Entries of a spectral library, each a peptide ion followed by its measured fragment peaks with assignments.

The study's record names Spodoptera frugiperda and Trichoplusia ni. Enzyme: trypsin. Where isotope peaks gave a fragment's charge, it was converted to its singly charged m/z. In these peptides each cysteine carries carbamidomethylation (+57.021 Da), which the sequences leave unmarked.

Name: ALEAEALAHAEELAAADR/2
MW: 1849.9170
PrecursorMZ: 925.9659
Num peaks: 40
110.072 11 H immonium
157.134 33 a2
175.119 40 y1
185.129 40 b2
201.087 20 int EA
209.104 10 int AH
272.123 20 int AEA
312.119 7 int EAE-H2O
314.171 33 b3
330.129 8 int EAE
343.159 7
361.183 6 y3
383.156 10
385.208 21 b4
401.167 10 int EAEA
432.220 9 y4
456.245 9
472.204 8
496.240 8 b5-H2O
503.257 11 y5
514.251 16 b5
567.277 7 b6-H2O
585.288 26 b6
616.342 15 y6
656.324 6
698.372 8 b7
722.346 7
745.383 15 y7
769.394 10
874.426 24 y8
906.467 9 b9
945.463 56 y9
1082.522 100 y10
1153.560 80 y11
1266.643 37 y12
1337.681 34 y13
1466.724 17 y14
1537.760 7 y15
1666.802 11 y16
1850.923 32 precursor
Posterior probability: 99%

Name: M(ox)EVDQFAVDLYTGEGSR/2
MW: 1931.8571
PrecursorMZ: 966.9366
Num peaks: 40
110.072 11
120.081 14 F immonium
129.102 10
136.076 12 Y immonium
175.119 37 y1
185.092 11
213.087 13 b2-CH4SO
223.108 10
244.093 14 int DQ
249.091 24 a2
251.103 8
259.074 22 b2-H2O
277.085 64 b2
284.125 12
286.150 8
312.156 23 b3-CH4SO
319.172 34 y3
358.141 9 b3-H2O
376.154 72 b3
427.184 9 b4-CH4SO
471.170 13
475.227 34
491.179 22 b4
505.236 18 y5
508.207 9
606.284 32 y6
645.337 11
689.355 14
769.348 36 y7
882.430 77 y8
997.458 80 y9
1096.525 57 y10
1167.565 100 y11
1260.587 13
1314.633 64 y12
1425.668 18 y13-NH3
1442.684 11 y13
1443.708 8
1557.718 50 y14
1656.782 13 y15
Posterior probability: 99%

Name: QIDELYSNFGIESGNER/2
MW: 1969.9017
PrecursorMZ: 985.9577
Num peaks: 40
120.081 16 F immonium
129.066 16
129.102 18
136.076 31 Y immonium
147.113 17
175.119 44 y1
196.145 26
197.129 43
201.124 24
214.155 63 a2
225.123 18 b2-NH3
242.150 24 b2
245.077 77 int DE
258.145 17
261.125 16
339.166 23 b3-H2O
340.149 41 b3-NH3
358.161 42 int IDE
385.171 21
403.183 15
459.256 17
468.208 24 b4-H2O
469.194 38 b4-NH3
475.225 15 y4
486.220 31 b4
562.258 49 y5
581.296 15 b5-H2O
582.281 15 b5-NH3
691.299 38 y6
861.404 58 y8
944.452 18
1001.469 16
1008.474 39 y9
1122.519 33 y10
1148.540 14
1209.550 100 y11
1305.676 28
1372.613 99 y12
1485.696 27 y13
1729.763 35 y15
Posterior probability: 99%

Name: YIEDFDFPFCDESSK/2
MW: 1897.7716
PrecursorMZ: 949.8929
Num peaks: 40
120.081 29 F immonium
129.103 6 y1-H2O
136.076 70 Y immonium
147.113 6 y1
175.119 7
217.134 7 int FP-CO
234.145 6 y2
235.108 5 int DF-CO
243.133 4 int IE
245.077 11 int ED
245.129 6 int FP
249.160 100 a2
263.103 11 int DF
263.139 7
277.155 29 b2
321.177 8 y3
351.207 6
358.162 6 int IED
374.134 6 int EDF-H2O
378.128 6 int DFD
392.146 5 int EDF
405.108 5 int CDE
405.160 6 int PFC
406.201 5 b3
432.210 5 y4-H2O
450.220 9 y4
489.159 6
492.257 6
507.169 7 int EDFD
520.186 10 int PFCD
521.230 5 b4
565.247 9 y5
649.228 9 int PFCDE
725.275 18 y6
872.342 8 y7
969.398 74 y8
1116.468 27 y9
1231.494 10 y10
1378.563 5 y11
1493.595 5 y12
Posterior probability: 99%

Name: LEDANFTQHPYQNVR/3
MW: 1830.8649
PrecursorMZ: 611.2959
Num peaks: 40
110.072 20 H immonium
120.081 10 F immonium
129.102 8
130.086 4
136.076 13 Y immonium
147.113 6
159.077 7 int DA-CO
175.119 17 y1
185.165 4
186.087 6 int AN
187.071 6 int DA
197.128 5
215.139 52 a2
234.124 5 int NF-CO
243.134 18 b2
262.118 3 int NF
301.114 11 int DAN
358.161 9 b3
367.172 3 int TQH
388.230 4 y3
516.292 6 y4
679.354 6 y5
741.396 3
759.381 5 y6-NH3
776.404 100 y6
799.372 5
814.346 4
895.454 6
913.464 40 y7
1024.497 10 y8-NH3
1041.521 12 y8
1142.570 20 y9
1271.614 6
1289.637 10 y10
1403.679 6 y11
1474.717 7 y12
1571.707 6
1589.745 9 y13
1700.770 5 y14-H2O
1718.788 4 y14
Posterior probability: 99%